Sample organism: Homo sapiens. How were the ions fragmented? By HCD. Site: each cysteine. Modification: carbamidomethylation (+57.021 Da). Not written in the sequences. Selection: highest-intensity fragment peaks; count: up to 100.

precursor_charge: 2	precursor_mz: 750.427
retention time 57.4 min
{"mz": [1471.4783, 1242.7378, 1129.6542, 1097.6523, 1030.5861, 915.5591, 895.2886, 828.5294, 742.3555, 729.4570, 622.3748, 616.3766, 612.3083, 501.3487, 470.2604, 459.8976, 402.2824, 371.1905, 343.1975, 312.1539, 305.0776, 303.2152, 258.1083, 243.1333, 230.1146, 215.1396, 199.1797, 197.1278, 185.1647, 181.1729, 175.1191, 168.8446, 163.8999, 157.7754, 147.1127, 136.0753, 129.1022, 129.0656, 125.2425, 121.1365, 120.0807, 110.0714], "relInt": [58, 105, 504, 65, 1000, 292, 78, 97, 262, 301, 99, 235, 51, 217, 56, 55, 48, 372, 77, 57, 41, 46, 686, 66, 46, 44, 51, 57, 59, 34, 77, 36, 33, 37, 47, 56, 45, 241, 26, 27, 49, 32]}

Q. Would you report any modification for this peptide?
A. No, none to report.

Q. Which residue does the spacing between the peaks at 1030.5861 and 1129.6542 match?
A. Subtraction gives 99.0681, which matches the residue mass of valine (V) (99.0684).

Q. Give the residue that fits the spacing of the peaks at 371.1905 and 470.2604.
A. Spacing 99.0699 -> valine (V), residue mass 99.0684.

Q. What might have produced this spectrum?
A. GAELVDSVLDVVRK
Chance of being right: 99%

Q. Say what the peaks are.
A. [(1030.5861, "y(9)"), (258.1083, "b(3)"), (1129.6542, "y(10)"), (371.1905, "b(4)"), (729.4570, "y(6)"), (915.5591, "y(8)"), (129.0656, "b(2)"), (616.3766, "y(5)"), (501.3487, "y(4)"), (1242.7378, "y(11)"), (828.5294, "y(7)"), (343.1975, "a(4)"), (243.1333, "internal-EL"), (470.2604, "b(5)"), (402.2824, "y(3)"), (147.1127, "y(1)"), (303.2152, "y(2)"), (230.1146, "a(3)"), (129.1022, "y(1)-H2O"), (215.1396, "internal-EL-CO")]